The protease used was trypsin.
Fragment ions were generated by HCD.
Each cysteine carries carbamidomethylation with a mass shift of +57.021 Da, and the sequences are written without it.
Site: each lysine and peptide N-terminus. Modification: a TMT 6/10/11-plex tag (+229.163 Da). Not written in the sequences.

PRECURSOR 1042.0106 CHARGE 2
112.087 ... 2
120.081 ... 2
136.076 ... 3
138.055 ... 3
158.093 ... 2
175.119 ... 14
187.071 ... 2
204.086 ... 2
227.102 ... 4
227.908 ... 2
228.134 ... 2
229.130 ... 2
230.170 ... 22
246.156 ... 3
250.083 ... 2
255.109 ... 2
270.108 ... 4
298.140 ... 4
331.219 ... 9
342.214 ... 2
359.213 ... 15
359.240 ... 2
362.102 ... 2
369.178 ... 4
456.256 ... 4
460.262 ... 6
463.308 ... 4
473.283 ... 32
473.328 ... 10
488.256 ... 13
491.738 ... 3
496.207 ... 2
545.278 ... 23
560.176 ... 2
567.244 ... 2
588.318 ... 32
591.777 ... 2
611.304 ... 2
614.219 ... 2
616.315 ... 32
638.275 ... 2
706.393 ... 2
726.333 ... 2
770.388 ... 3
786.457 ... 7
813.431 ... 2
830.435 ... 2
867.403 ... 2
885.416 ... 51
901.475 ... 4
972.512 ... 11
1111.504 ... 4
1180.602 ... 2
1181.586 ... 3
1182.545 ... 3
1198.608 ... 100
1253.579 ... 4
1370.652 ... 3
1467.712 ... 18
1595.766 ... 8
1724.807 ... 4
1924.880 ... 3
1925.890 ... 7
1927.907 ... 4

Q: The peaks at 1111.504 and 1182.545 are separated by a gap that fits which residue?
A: The interval measures 71.041 and matches alanine (A), residue mass 71.037.

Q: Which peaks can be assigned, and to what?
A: 175.119 is y1 +R, 246.156 is y2 +A, 359.240 is y3 +L, 473.283 is y4 +N, 830.435 is y7 +LED, 901.475 is y8 +A, 972.512 is y9 +A, 1198.608 is y11 +PE, 1370.652 is y13 +GD, 1467.712 is y14 +P, 1595.766 is y16 +GA, 359.213 is b1 +E, 488.256 is b2 +E, 545.278 is b3 +G, 616.315 is b4 +A, 770.388 is b6 +PG, 885.416 is b7 +D, 1111.504 is b9 +PE, 1182.545 is b10 +A, 1253.579 is b11 +A, 158.093 is y1-17, 229.130 is y2-17, 342.214 is y3-17, 456.256 is y4-17, 1180.602 is y11-18, 1181.586 is y11-17, 867.403 is b7-18, 331.219 is a1, 460.262 is a2, 588.318 is a4, 187.071 is int. EG, 227.102 is int. PE, 228.134 is int. NL, 270.108 is int. PGD, 298.140 is int. PEA, 369.178 is int. PEAA, 496.207 is int. PGDPE, 567.244 is int. PGDPEA, 611.304 is int. PEAALE, 112.087 is imm. R-17, 230.170 is intact tag

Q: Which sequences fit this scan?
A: EEGAPGDPEAALEDNLAR 0.99

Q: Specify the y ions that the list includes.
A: y1, y2, y3, y4, y7, y8, y9, y11, y13, y14 and y16.

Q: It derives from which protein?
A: Mannosyl-oligosaccharide 1,2-alpha-mannosidase IA (MAN1A1, P33908), residues 106 to 123.

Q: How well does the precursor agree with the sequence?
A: The mass error is -0.1 ppm, as the calculated m/z is 1042.0107.

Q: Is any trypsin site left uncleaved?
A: No site was missed.